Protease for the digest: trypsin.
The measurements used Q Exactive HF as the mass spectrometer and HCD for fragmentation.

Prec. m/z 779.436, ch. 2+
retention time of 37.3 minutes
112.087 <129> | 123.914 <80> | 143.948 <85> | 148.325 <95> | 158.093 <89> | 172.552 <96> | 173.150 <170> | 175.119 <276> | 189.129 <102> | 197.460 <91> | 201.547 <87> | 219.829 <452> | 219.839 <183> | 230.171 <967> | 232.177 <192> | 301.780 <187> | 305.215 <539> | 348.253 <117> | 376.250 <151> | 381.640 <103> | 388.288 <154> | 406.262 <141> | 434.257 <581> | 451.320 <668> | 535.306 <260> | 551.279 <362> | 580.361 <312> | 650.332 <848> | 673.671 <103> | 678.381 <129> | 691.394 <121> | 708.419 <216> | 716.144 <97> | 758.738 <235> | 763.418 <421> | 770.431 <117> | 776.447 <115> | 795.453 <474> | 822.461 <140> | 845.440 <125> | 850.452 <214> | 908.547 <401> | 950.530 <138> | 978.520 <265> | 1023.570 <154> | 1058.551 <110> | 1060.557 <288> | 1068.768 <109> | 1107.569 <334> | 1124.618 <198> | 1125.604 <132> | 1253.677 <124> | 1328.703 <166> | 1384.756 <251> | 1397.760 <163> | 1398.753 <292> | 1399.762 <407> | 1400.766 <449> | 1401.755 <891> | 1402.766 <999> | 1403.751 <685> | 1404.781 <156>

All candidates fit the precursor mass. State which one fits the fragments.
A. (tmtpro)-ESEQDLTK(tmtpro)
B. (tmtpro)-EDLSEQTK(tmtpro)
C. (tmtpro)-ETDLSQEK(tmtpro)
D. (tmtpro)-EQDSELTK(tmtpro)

The answer is C, (tmtpro)-ETDLSQEK(tmtpro).

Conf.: 99%
Annotation:
* 305.215 = cleaved tag
* 406.262 = a1
* 434.257 = b1
* 451.320 = y1
* 535.306 = b2
* 580.361 = y2
* 650.332 = b3
* 691.394 = y3-NH3
* 708.419 = y3
* 763.418 = b4
* 770.431 = prec-H2O++
* 795.453 = y4
* 850.452 = b5
* 908.547 = y5
* 978.520 = b6
* 1023.570 = y6
* 1107.569 = b7
* 1124.618 = y7